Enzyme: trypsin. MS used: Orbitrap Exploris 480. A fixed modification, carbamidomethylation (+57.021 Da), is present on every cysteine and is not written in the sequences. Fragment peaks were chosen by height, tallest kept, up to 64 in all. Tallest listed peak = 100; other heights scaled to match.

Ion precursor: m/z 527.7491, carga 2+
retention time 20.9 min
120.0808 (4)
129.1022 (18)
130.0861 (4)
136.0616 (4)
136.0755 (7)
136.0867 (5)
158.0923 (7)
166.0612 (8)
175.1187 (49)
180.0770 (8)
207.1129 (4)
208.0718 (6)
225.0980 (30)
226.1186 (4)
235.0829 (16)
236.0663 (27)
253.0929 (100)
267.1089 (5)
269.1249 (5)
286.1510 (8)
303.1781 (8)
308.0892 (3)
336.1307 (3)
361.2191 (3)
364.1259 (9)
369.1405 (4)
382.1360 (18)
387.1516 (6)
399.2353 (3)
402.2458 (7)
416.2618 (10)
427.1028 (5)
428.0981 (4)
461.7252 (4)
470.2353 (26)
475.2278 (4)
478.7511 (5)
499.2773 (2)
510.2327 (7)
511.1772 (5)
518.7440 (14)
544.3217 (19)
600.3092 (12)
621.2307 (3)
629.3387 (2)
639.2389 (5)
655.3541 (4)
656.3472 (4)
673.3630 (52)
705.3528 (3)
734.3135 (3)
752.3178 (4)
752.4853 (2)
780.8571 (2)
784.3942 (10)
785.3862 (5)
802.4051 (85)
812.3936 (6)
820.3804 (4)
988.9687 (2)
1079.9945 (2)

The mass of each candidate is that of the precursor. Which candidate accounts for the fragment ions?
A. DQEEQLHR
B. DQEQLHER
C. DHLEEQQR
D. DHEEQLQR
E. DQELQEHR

D

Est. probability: 0.99
Fragment matches:
253.09,b2
802.41,y6
673.36,y5
175.12,y1
225.10,a2
470.24,y7 2+
544.32,y4
382.14,b3
235.08,b2-H2O
518.74,precursor-H2O 2+
784.39,y6-H2O
416.26,y3
364.13,b3-H2O
303.18,y2
286.15,y2-NH3
158.09,y1-NH3
387.15,internal EEQ
785.39,y6-NH3
267.11,internal HE
639.24,b5
511.18,b4
655.35,y5-H2O
461.73,y7-NH3 2+
369.14,internal EEQ-H2O
752.32,b6
734.31,b6-H2O
399.24,y3-NH3
621.23,b5-H2O